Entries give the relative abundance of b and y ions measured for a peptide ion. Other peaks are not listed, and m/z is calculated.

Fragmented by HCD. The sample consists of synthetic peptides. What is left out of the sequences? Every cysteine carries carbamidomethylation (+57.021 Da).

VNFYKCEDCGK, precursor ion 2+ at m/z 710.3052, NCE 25
214.1186 [0.80] b2
361.1870 [0.60] b3
364.1649 [0.80] y3
603.7495 [1.00] y9²⁺
660.7710 [0.80] y10²⁺
768.2651 [0.80] y6
896.3600 [0.60] y7
1056.4456 [0.40] b8
1059.4233 [0.60] y8
1206.4918 [0.40] y9

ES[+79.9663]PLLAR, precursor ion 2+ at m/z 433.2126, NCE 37
175.1190 [0.49] y1
246.1561 [0.65] y2
285.1921 [0.06] y5²⁺
297.0482 [0.02] b2
359.2401 [1.00] y3
472.3242 [0.86] y4
569.3770 [0.26] y5

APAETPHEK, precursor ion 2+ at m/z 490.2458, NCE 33
147.1128 [0.21] y1
169.0972 [0.38] b2
240.1343 [0.10] b3
276.1554 [0.06] y2
413.2143 [0.12] y3
454.7273 [1.00] y8²⁺
510.2671 [0.45] y4
611.3148 [0.24] y5
740.3574 [0.33] y6
811.3945 [0.79] y7
908.4472 [0.12] y8

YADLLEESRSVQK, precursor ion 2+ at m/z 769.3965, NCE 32
147.1128 [0.12] y1
235.1077 [0.20] b2
275.1714 [0.12] y2
350.1347 [1.00] b3
461.2718 [0.05] y4
463.2187 [0.25] b4
538.2908 [0.08] y9²⁺
576.3028 [0.10] b5
594.8328 [0.27] y10²⁺
617.3729 [0.05] y5
652.3463 [0.30] y11²⁺
687.8648 [0.18] y12²⁺
704.4050 [0.27] y6
705.3454 [0.05] b6
833.4476 [0.35] y7
962.4902 [0.88] y8
1075.5742 [0.62] y9
1077.5211 [0.05] b9
1164.5531 [0.05] b10
1188.6583 [0.12] y10
1263.6216 [0.20] b11
1303.6852 [0.18] y11
1374.7223 [0.02] y12
1391.6802 [0.10] b12

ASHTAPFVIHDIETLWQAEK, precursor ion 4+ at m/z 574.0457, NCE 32
147.1128 [0.22] y1
276.1554 [0.08] y2
283.1401 [0.05] b6²⁺
296.1353 [0.14] b3
331.1689 [0.10] y5²⁺
347.1925 [0.40] y3
397.1830 [0.16] b4
468.2201 [0.30] b5
475.2511 [0.38] y4
531.2800 [0.08] b10²⁺
588.7935 [0.51] b11²⁺
645.3355 [0.24] b12²⁺
661.3304 [1.00] y5
709.8568 [0.48] b13²⁺
712.3413 [0.09] b7
760.3806 [0.28] b14²⁺
774.4145 [0.14] y6
811.4097 [0.11] b8
816.9227 [0.07] b15²⁺
875.4622 [0.09] y7
924.4938 [0.11] b9

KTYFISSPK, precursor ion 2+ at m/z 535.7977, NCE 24
147.1128 [0.02] y1
230.1499 [0.10] b2
244.1656 [0.13] y2
331.1976 [0.04] y3
393.2133 [0.02] b3
418.2296 [0.10] y4
531.3137 [0.09] y5
540.2817 [0.03] b4
653.3657 [0.04] b5
678.3821 [0.16] y6
740.3978 [0.03] b6
827.4298 [0.11] b7
841.4454 [0.55] y7
924.4825 [0.11] b8
942.4931 [1.00] y8